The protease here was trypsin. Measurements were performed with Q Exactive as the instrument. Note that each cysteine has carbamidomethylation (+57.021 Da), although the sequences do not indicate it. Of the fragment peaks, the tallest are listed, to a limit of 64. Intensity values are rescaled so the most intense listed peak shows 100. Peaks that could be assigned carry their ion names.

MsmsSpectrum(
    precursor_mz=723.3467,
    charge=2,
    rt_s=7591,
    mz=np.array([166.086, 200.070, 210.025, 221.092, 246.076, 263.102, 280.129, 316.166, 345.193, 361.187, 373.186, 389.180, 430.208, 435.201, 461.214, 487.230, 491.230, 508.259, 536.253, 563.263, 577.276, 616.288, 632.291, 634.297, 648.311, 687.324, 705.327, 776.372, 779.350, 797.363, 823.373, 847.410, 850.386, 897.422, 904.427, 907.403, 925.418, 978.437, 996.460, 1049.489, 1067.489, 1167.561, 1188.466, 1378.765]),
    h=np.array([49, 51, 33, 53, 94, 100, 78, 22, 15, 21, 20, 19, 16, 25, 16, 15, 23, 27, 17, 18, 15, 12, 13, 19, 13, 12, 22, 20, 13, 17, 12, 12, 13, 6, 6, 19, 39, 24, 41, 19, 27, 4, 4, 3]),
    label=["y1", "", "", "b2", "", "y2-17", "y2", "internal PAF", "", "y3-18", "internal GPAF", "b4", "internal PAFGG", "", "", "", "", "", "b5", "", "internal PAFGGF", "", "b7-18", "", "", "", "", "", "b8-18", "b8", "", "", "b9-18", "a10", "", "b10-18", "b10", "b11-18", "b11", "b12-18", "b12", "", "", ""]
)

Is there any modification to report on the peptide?
No modifications to list.

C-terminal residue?
F (phenylalanine).

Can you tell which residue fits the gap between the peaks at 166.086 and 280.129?
The residue matching the gap of 114.043 is asparagine (N), residue mass 114.043.

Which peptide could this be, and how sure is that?
YGPAFGGFAGAAVNF (confidence 99%)

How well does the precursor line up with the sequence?
The theoretical m/z is 723.3461, which gives an error of +0.9 ppm.

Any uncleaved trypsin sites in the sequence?
Zero.

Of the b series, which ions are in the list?
b2, b4, b5, b8, b10, b11 and b12.

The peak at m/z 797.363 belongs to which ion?
m/z 797.363 is identified as b8, representing the first 8 residues (YGPAFGGF), charge 1+.